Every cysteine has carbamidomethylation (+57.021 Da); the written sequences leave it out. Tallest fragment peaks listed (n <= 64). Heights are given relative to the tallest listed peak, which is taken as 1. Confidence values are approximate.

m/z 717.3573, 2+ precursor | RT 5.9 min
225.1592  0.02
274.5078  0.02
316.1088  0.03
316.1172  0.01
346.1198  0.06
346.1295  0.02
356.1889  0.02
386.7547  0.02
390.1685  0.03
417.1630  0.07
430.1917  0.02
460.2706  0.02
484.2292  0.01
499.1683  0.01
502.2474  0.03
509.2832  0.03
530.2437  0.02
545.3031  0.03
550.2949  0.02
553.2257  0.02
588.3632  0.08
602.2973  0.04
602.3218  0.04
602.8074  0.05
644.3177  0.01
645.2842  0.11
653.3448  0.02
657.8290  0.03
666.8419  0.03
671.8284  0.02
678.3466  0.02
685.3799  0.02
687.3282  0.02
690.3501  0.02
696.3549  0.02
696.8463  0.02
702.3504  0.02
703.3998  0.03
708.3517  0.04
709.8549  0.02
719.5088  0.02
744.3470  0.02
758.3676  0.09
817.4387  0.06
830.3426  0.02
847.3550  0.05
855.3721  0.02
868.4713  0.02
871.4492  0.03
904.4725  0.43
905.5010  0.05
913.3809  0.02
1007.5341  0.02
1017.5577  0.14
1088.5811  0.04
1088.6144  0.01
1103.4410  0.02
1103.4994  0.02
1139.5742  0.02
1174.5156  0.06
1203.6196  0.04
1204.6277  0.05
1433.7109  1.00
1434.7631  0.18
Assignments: {"346.1198": "b3", "417.1630": "b4", "430.1917": "int(ISND)", "460.2706": "y4", "502.2474": "a5", "509.2832": "y9^2", "530.2437": "b5", "588.3632": "y5", "602.3218": "y11^2", "644.3177": "b12^2", "657.8290": "y12-18^2", "666.8419": "y12^2", "685.3799": "y6-18", "703.3998": "y6", "708.3517": "parent-18^2", "817.4387": "y7", "904.4725": "y8", "1017.5577": "y9", "1088.5811": "y10", "1103.4994": "b10", "1174.5156": "b11", "1203.6196": "y11", "1204.6277": "y11 13C", "1433.7109": "parent"}
Possible identities: {"TEDAISNDKEAIK": "99%"}
Mods: none; Chemical formula: C59H100N16O25; Theoretical neutral mass: 1432.7046 Da; Share of listed intensity explained: 66%; Bond coverage: 12 of 12; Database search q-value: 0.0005; Protein: Proteasome subunit alpha type-8 (Psma8, Q9CWH6); Residues: 179-191; Taxon: Mus musculus; Observed mass: 1432.700 Da

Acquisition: The material is from Mus musculus. Sample details: material: sperm; genotype: wild type; extract: urea lysate, trypsin digest. Enzyme: trypsin. The instrument used was timsTOF Pro.